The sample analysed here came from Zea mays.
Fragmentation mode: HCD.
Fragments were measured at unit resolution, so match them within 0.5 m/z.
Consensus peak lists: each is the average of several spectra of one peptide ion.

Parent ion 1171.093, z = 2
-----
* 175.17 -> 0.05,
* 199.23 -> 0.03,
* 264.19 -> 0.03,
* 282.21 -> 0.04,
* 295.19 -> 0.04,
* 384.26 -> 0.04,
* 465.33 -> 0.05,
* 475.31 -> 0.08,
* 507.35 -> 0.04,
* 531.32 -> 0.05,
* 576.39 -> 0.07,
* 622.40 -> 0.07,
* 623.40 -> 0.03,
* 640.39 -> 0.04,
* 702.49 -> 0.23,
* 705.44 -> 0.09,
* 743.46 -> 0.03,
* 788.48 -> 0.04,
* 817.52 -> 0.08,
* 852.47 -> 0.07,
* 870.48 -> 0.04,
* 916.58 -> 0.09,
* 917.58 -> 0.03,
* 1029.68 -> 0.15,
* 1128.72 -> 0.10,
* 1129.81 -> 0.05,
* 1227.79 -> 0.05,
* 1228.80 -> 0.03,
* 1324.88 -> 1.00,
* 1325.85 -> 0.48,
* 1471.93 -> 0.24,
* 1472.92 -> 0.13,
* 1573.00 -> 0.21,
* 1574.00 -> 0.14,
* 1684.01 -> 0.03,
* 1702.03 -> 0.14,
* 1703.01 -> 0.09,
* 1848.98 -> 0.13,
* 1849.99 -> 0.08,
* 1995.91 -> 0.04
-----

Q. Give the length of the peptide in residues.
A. Peptide length = 20 residues.

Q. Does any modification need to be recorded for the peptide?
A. Yes, it carries oxidation on M1.

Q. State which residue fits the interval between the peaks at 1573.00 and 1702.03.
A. The residue matching the gap of 129.03 is glutamate (E), residue mass 129.04.

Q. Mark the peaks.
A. [(1324.88, "y12"), (1325.85, "y12 iso1"), (1471.93, "y13"), (702.49, "y6"), (1573.00, "y14"), (1029.68, "y9"), (1574.00, "y14 iso1"), (1702.03, "y15"), (1472.92, "y13 iso1"), (1848.98, "y16"), (1128.72, "y10"), (1703.01, "y15 iso1"), (916.58, "y8"), (1849.99, "y16 iso1"), (817.52, "y7"), (475.31, "b4-H2O"), (622.40, "b5-H2O"), (852.47, "b7-H2O"), (1129.81, "y10 iso1"), (175.17, "y1"), (1227.79, "y11"), (465.33, "a4"), (640.39, "b5"), (870.48, "b7"), (917.58, "y8 iso1"), (1684.01, "y15-H2O"), (1228.80, "y11 iso1")]

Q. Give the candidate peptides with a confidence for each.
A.
#1 M(ox)PTFFETFPVVLVDEEGIVR	confident

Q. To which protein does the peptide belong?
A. Photosystem II CP47 reaction center protein (psbB, P05641), residues 359 to 378.

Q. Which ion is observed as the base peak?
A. The signal at m/z 1324.88 corresponds to y12, namely the last 12 residues (PVVLVDEEGIVR), charge 1+.